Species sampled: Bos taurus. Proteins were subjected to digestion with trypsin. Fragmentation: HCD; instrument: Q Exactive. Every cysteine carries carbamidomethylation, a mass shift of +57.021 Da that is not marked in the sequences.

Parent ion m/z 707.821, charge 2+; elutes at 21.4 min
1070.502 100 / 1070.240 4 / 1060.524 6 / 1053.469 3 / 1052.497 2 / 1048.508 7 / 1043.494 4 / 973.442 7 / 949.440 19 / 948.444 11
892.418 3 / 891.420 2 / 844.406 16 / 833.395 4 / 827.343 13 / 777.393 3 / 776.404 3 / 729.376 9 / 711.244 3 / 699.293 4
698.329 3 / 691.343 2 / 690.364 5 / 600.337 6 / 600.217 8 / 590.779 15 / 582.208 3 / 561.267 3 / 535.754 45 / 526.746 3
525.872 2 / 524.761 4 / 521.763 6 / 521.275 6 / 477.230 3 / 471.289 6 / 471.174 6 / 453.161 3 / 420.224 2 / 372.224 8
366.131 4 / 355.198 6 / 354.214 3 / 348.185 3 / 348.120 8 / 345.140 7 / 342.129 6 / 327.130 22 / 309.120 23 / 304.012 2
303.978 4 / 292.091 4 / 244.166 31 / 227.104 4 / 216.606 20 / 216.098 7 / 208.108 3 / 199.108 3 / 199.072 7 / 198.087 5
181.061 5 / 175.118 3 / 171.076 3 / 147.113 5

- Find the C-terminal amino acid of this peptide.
  K = lysine.

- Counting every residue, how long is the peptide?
  Peptide length = 12 residues.

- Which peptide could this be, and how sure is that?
  1) ESQPEDEEVQPK	firm, 99%

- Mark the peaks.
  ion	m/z
y1	147.11
int(SQ-18)	198.09
b2-18	199.07
int(PE-28)	199.11
int(SQ)	216.10
int(PE)	227.10
y2	244.17
b3-18	327.13
int(PED)	342.13
b3	345.14
y3-18	354.21
y3-17	355.20
y3	372.22
int(PEDE)	471.17
y4	471.29
y9-18^2	526.75
y9^2	535.75
y10-18^2	590.78
int(PEDEE)	600.22
y5	600.34
y6	729.38
y7	844.41
y8	973.44
y9-18	1052.50
y9-17	1053.47
y9	1070.50

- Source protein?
  Protein XRP2 (RP2, A7Z024), residues 14 to 25.